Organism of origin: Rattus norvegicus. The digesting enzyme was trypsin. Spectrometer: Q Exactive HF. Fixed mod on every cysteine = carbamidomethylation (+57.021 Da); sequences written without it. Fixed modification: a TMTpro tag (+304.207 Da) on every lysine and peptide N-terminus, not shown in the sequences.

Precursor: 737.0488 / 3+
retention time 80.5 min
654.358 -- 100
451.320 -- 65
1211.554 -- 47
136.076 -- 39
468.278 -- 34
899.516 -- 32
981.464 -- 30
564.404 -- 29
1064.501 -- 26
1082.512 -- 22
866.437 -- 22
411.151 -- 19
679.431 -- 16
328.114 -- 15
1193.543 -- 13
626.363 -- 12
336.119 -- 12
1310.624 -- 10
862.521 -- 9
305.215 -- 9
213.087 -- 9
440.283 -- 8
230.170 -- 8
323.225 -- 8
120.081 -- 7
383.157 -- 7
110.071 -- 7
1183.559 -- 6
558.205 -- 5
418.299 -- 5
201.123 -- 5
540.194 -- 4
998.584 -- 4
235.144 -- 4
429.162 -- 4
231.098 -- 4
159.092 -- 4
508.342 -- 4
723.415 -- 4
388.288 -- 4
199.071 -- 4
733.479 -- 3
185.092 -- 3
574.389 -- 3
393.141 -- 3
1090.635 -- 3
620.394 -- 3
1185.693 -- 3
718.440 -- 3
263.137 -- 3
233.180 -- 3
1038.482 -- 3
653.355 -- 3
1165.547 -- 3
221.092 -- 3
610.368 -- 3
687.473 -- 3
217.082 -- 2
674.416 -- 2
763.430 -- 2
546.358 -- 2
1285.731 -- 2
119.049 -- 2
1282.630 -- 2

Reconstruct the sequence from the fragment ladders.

With m/z 737.0488 and charge 3+, the precursor has a neutral mass of 2208.125 Da.

Reading the y ions from the C-terminus, with water plus a proton (19.018) as the start:
y1 451.320: +432.302 = K(+304.21)
y2 564.404: +113.084 = L/I
y3 679.431: +115.027 = D
y5 899.516: +220.085 = possibly G + Y
y6 998.584: +99.068 = V
Interval from the last y ion to the full peptide (MH+): 1210.55 = residues left unassigned

b ions: N-terminus first, starting mass one proton (1.007):
b1 468.278: +467.271 = Y with the terminal +304.21
b2 654.358: +186.080 = W
b4 866.437: +212.079 = possibly D + P
b5 981.464: +115.027 = D
b6 1082.512: +101.048 = T
b7 1211.554: +129.042 = E
b8 1310.624: +99.070 = V

Putting the steps together: YW<gap 212.079>DTEV<gap 220.085>DLK. This is not a full sequence. Leu and Ile weigh the same, so both are written L.

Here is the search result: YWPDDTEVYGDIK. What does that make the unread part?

212.079 Da is PD, whose residues add up to 212.080.
220.085 Da is YG, whose residues add up to 220.085.
Whole peptide: calculated 2208.124 Da, measured 2208.125.

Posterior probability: 0.99
Interpreted peaks: 136.076 imm Y; 159.092 imm W; 185.092 int(PD-CO); 199.071 int(DT-H2O); 213.087 int(PD); 217.082 int(DT); 221.092 int(YG); 231.098 int(TE); 235.144 int(VY-CO); 263.137 int(VY); 305.215 tag ion; 328.114 int(PDD); 336.119 int(YGD); 429.162 int(PDDT); 440.283 a1; 451.320 y1; 468.278 b1; 558.205 int(PDDTE); 564.404 y2; 626.363 a2; 654.358 b2; 679.431 y3; 718.440 y4-H2O; 723.415 a3; 866.437 b4; 899.516 y5; 981.464 b5; 998.584 y6; 1064.501 b6-H2O; 1082.512 b6; 1183.559 a7; 1193.543 b7-H2O; 1211.554 b7; 1282.630 a8; 1310.624 b8